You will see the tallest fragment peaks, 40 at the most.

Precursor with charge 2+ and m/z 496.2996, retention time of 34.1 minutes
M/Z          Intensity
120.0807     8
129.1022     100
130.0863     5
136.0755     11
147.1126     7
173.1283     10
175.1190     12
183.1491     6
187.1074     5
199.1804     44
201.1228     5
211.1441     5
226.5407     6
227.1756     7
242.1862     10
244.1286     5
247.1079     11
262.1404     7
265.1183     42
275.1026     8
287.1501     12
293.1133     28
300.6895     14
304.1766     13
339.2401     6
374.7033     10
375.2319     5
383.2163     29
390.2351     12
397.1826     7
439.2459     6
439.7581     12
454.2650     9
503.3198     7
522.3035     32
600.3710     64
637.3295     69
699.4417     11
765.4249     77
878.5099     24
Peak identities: Imm-F (120.0807), VT-CO internal (173.1283), y1 (175.1190), a2 (199.1804), VT internal (201.1228), b2 (227.1756), LK internal (242.1862), KD internal (244.1286), y6-NH3++ (374.7033), y3 (375.2319), y6++ (383.2163), y7++ (439.7581), y4 (522.3035), y5 (637.3295), y6 (765.4249), y7 (878.5099)
First choice: ILKDFVTR
How sure: confident, 99%
Runners-up: none
Mods: none
Elemental formula: C46H78N12O12
Theoretical neutral mass: 990.5862 Da
Precursor mass error: -1.6 ppm
Explained intensity: 47%
From protein: Isoleucine--tRNA ligase (ileS, Q9XDB4)
Protein positions: 72-79
Measured neutral mass: 990.585 Da
Stretches of unproven order: V6-T7

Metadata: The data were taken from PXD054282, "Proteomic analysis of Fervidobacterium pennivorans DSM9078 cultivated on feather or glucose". Origin (species): Fervidobacterium pennivorans DSM 9078. Recorded for this sample: strain: DSM 9078; genome: CP003260. The proteins had been digested by trypsin. Instrument for these spectra: Orbitrap Exploris 480.